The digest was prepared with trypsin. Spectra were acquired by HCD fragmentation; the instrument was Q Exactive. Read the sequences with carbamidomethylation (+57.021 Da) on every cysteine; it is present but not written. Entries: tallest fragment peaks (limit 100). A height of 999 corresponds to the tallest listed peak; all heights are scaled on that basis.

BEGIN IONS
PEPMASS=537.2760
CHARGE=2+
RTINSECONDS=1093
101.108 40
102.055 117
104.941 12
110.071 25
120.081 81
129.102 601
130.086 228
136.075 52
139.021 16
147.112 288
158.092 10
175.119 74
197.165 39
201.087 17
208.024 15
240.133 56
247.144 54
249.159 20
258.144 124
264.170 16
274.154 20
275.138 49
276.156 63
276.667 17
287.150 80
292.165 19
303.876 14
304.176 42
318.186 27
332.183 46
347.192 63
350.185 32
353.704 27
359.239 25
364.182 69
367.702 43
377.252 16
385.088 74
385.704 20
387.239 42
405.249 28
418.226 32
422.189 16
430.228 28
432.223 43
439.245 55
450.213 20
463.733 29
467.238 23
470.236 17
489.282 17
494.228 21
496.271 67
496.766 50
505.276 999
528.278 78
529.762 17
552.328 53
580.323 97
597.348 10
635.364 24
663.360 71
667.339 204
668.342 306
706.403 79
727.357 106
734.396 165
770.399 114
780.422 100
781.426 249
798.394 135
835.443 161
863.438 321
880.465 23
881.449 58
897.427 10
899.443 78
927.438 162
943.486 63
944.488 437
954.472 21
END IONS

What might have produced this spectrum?
  FRYLM[+15.9949]AEK, probability 99%

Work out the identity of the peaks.
  147.112 y1
  276.156 y2
  347.192 y3
  494.228 y4
  304.176 b2
  467.238 b3
  580.323 b4
  727.357 b5
  364.182 b5(2+)
  798.394 b6
  927.438 b7
  129.102 y1-18
  130.086 y1-17
  258.144 y2-18
  430.228 y4-64
  287.150 b2-17
  450.213 b3-17
  663.360 b5-64
  734.396 b6-64
  863.438 b7-64
  439.245 a3
  552.328 a4
  770.399 a6
  899.443 a7
  505.276 precursor-64(2+)
  101.108 Imm-K
  102.055 Imm-E
  120.081 Imm-F
  136.075 Imm-Y

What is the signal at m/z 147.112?
Identity of m/z 147.112: y1 - the last residue (K), charge 1+.